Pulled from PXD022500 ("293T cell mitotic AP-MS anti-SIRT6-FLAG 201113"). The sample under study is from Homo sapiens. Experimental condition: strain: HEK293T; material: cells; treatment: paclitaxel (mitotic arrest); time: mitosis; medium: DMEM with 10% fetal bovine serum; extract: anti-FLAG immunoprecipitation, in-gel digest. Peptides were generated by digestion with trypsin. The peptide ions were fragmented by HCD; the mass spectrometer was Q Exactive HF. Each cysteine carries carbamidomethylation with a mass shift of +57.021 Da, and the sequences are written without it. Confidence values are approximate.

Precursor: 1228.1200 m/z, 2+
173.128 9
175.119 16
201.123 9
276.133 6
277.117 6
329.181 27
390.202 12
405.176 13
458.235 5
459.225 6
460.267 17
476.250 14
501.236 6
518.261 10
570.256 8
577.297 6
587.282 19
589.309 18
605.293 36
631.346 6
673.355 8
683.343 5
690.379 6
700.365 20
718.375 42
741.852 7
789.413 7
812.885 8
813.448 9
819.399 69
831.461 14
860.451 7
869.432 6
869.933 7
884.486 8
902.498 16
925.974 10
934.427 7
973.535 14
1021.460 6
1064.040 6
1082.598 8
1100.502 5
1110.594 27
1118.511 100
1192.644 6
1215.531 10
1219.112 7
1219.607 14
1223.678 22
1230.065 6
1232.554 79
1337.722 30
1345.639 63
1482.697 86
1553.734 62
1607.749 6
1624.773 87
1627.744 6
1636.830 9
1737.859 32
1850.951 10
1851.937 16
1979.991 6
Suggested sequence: SLQFELIAAHLNPSDTEEWVR (0.99)
Calculated mass: 2454.2179 Da; Intensity explained: 89%; Bonds covered: 17 of 20; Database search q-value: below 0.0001; Protein's organism: Homo sapiens
Labelled peaks: 175.119: y1; 460.267: y3; 589.309: y4; 819.399: y6; 934.427: y7; 1021.460: y8; 1118.511: y9; 1232.554: y10; 1345.639: y11; 1482.697: y12; 741.852: y12^2; 1553.734: y13; 1624.773: y14; 812.885: y14^2; 1850.951: y16; 925.974: y16^2; 1979.991: y17; 201.123: b2; 329.181: b3; 476.250: b4; 605.293: b5; 718.375: b6; 831.461: b7; 902.498: b8; 973.535: b9; 1110.594: b10; 1223.678: b11; 1337.722: b12; 1636.830: b15; 1100.502: y9-18; 1215.531: y10-17; 1607.749: y14-17; 458.235: b4-18; 459.225: b4-17; 587.282: b5-18; 700.365: b6-18; 813.448: b7-18; 884.486: b8-18; 173.128: a2; 577.297: a5; 690.379: a6; 1082.598: a10; 1219.112: p-18^2; 1219.607: p-17^2; 276.133: int. QF; 277.117: int. FE; 390.202: int. FEL; 405.176: int. QFE; 518.261: int. LQFE